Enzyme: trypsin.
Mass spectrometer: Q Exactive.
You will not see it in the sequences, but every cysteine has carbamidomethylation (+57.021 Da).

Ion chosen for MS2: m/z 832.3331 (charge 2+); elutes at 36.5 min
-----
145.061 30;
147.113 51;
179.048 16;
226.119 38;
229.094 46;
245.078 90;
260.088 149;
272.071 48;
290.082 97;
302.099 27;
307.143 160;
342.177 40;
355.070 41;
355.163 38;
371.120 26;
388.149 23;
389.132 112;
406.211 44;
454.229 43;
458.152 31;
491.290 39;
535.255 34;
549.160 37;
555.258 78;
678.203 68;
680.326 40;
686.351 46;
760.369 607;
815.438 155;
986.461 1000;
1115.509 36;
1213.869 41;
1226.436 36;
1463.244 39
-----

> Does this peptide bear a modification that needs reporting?
Nope.

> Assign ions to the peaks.
145.061  b2
147.113  y1
226.119  int. PQ
245.078  int. DE
260.088  b3
272.071  int. EC-H2O
290.082  int. EC
302.099  int. GDE
307.143  y2
355.163  int. EPQ
371.120  b4-H2O
389.132  b4
406.211  y3
454.229  int. PQEV
535.255  y4
549.160  b5
678.203  b6
680.326  int. PEPQEV
760.369  y6
986.461  y8
1115.509  y9

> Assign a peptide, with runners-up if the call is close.
SGDECEPEPQEVCK (99%)